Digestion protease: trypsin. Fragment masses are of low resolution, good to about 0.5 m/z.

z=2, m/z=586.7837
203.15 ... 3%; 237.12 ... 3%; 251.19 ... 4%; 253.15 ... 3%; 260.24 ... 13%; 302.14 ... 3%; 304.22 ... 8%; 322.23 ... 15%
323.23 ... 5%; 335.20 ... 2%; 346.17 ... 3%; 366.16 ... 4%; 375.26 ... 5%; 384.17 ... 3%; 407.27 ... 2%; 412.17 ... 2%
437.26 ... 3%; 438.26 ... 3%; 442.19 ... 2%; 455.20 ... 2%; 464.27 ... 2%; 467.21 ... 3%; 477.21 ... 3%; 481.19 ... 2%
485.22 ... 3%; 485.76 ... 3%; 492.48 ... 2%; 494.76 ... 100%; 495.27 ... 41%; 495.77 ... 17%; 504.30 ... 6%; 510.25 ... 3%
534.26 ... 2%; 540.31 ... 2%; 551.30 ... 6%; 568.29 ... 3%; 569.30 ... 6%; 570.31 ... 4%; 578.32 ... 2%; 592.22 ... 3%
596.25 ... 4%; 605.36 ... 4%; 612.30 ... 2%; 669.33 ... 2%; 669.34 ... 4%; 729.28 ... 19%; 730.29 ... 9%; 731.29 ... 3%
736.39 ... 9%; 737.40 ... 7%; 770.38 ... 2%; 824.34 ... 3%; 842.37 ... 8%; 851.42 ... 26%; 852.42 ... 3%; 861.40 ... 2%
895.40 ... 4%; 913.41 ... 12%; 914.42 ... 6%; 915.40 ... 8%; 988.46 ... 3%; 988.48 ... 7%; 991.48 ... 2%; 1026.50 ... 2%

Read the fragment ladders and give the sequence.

From precursor m/z 586.7837 and charge 2+, the neutral mass comes to 1171.553 Da.

y ions in order from the C-terminus, measured from water plus a proton (19.018):
y2 260.24: +241.22 = tentatively K/Q + L/I, order unknown
y3 375.26: +115.02 = D
y4 504.30: +129.04 = E
y5 605.36: +101.06 = T
y6 736.39: +131.03 = M
y7 851.42: +115.03 = D
y8 988.48: +137.06 = H
Taking the last y ion from MH+ leaves 184.08 = tentatively A + L/I, or P + S, order unknown

Beginning at a proton (1.007), read the b ions from the N-terminus:
b 322.23: +321.22 = an unassigned stretch
b 437.26: +115.03 = D
b 568.29: +131.03 = M
b 669.34: +101.05 = T
b 913.41: +244.07 = tentatively D + E, or F + P, or L/I + M, or M(+15.99) + P, order unknown
b 1026.50: +113.09 = L/I
From: last b ion; to: whole peptide (MH+ - H2O); difference: 128.05 = K/Q

The steps fix <gap 184.08>HDMTEDL(K/Q), where a mass stands for residues that they leave open. L stands for leucine or isoleucine, which have the same mass.

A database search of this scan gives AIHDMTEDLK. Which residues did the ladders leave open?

Gap 184.08 -> AI (184.121)
Calculated mass 1171.554 Da; observed 1171.553 Da.

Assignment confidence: 0.99
Fragment annotation:
260.24 → y2
304.22 → b3-18
322.23 → b3
375.26 → y3
437.26 → b4
494.76 → y8(2+)
504.30 → y4
540.31 → a5
568.29 → b5
605.36 → y5
669.34 → b6
736.39 → y6
770.38 → a7
851.42 → y7
852.42 → y7 isotope
895.40 → b8-18
913.41 → b8
914.42 → b8 isotope
988.48 → y8
1026.50 → b9